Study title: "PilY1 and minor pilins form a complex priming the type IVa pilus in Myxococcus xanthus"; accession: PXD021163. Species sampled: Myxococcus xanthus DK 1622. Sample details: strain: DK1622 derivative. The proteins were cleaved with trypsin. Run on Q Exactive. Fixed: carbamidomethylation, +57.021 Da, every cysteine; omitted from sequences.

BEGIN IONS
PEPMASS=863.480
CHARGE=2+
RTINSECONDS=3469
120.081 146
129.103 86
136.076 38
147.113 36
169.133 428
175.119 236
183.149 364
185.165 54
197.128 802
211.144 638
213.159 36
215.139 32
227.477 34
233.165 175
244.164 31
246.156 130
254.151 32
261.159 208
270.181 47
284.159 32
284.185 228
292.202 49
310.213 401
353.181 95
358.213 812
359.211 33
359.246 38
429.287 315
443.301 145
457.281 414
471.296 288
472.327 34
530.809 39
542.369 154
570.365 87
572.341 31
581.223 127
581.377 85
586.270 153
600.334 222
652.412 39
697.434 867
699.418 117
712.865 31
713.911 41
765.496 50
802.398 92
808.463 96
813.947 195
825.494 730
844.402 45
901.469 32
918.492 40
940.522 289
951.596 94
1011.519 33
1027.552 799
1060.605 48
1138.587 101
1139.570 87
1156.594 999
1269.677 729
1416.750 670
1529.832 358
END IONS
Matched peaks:
  175.12 y1 +R
  246.16 y2 +A
  472.33 y4 +LL
  697.43 y7 +PGA
  825.49 y8 +Q
  940.52 y9 +D
  1027.55 y10 +S
  1156.59 y11 +E
  1269.68 y12 +L
  1416.75 y13 +F
  1529.83 y14 +L
  813.95 y15++ +P
  197.13 b2 +VP
  310.21 b3 +L
  457.28 b4 +F
  570.37 b5 +L
  901.47 b8 +ESD
  808.46 y8-NH3
  1138.59 y11-H2O
  1139.57 y11-NH3
  292.20 b3-H2O
  1011.52 b9-H2O
  169.13 a2
  429.29 a4
  542.37 a5
  183.15 int PL-CO
  211.14 int PL
  233.17 int LF-CO
  261.16 int LF
  358.21 int PLF
  471.30 int PLFL
  120.08 immonium F
Candidates:
1) VPLFLESDQPGALLAR (confidence 99%)
Modifications: none
Formula: C79H128N20O23
Intensity explained: 84%
Cleavages seen: 12 of 15
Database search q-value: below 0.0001
From protein: Lipoprotein (MXAN_6381, Q1CYL8)
Residues: 322-337
Species: Myxococcus xanthus
Measured neutral mass: 1724.945 Da
Residues the ladder does not order: P10-A12